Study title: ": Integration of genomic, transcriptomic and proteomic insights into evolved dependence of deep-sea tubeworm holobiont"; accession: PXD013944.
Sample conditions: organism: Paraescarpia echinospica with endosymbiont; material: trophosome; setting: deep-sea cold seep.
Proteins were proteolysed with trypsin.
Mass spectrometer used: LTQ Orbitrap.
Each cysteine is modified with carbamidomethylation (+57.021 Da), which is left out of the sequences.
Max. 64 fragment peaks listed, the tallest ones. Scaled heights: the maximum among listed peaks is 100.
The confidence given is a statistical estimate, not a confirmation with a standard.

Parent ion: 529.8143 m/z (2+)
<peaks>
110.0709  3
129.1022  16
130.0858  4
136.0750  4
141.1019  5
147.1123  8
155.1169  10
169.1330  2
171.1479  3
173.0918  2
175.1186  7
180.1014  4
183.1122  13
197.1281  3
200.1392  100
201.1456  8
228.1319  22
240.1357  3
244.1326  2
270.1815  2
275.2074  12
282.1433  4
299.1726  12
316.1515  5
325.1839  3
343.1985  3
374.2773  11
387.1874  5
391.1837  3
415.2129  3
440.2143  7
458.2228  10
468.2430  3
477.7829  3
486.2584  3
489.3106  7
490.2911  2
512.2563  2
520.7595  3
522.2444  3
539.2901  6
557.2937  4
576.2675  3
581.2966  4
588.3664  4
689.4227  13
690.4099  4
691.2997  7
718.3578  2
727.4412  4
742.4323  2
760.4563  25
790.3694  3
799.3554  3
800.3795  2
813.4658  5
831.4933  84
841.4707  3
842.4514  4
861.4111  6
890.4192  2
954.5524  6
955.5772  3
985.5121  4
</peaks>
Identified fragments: {"129.1022": "y1-H2O", "130.0858": "y1-NH3", "147.1123": "y1", "173.0918": "internal-AT", "200.1392": "a2", "228.1319": "b2", "275.2074": "y2", "282.1433": "b3-NH3", "299.1726": "b3", "316.1515": "internal-TVD", "343.1985": "internal-DVK", "374.2773": "y3", "387.1874": "internal-ATVD", "489.3106": "y4", "588.3664": "y5", "689.4227": "y6", "742.4323": "y7-H2O", "760.4563": "y7", "831.4933": "y8"}
Proposed peptide: NIAATVDVKK
Estimated probability: 0.99
Alternative assignments: none close
Mods: none | Elemental formula: C46H83N13O15 | Share of listed intensity explained: 64% | Cleavages seen: 8 of 9 | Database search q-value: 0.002 | Order taken from the database: N1-I2